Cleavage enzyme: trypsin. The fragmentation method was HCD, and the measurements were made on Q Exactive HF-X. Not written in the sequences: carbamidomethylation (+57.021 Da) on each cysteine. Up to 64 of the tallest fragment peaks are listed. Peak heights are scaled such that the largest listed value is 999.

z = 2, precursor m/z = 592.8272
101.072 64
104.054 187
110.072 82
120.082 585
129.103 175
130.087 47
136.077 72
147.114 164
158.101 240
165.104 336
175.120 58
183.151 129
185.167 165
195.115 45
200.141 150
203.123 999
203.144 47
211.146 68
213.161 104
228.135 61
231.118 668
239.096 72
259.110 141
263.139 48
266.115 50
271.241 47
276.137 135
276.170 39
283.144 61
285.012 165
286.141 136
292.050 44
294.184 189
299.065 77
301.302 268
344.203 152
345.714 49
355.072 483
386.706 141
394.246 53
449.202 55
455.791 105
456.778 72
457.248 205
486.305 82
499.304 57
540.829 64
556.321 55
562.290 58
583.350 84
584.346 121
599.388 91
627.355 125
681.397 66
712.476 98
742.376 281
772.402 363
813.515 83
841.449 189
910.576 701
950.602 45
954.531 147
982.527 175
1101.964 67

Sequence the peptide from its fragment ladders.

The precursor ion at m/z 592.8272 carries charge 2+, so its neutral mass is 1183.640 Da.

Stepping through the y ions from the C-terminus, beginning from water plus a proton (19.018):
y1 147.114: +128.096 = K
y2 294.184: +147.070 = F
y3 457.248: +163.064 = Y
y4 556.321: +99.073 = V
y5 627.355: +71.034 = A
y6 742.376: +115.021 = a gap consistent with D
y7 841.449: +99.073 = V
y8 954.531: +113.082 = L/I
Remainder from the last y ion to MH+: 230.12 = possibly M + V (order not shown)

b series, read from the N-terminus, starting from a proton (1.007):
b2 231.118: +230.111 = possibly M + V (order not shown)
b3 344.203: +113.085 = L/I

These singly charged ions give only part of the sequence: <gap 230.111>LV<gap 115.021>AVYFK. Any L could be I.

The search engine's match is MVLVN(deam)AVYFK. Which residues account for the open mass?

230.111: MV, 230.109 by calculation
115.021: N(deam), 115.027 by calculation
Its calculated mass is 1183.631 Da, and the precursor gives 1183.640.

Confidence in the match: firm
Ions assigned: 203.12 -> a2; 231.12 -> b2; 120.08 -> immonium F; 742.38 -> y6; 457.25 -> y3; 841.45 -> y7; 294.18 -> y2; 104.05 -> immonium M; 129.10 -> y1-H2O; 147.11 -> y1; 344.20 -> b3; 954.53 -> y8; 286.14 -> int. VN(deam)A; 627.36 -> y5; 136.08 -> immonium Y; 556.32 -> y4; 130.09 -> y1-NH3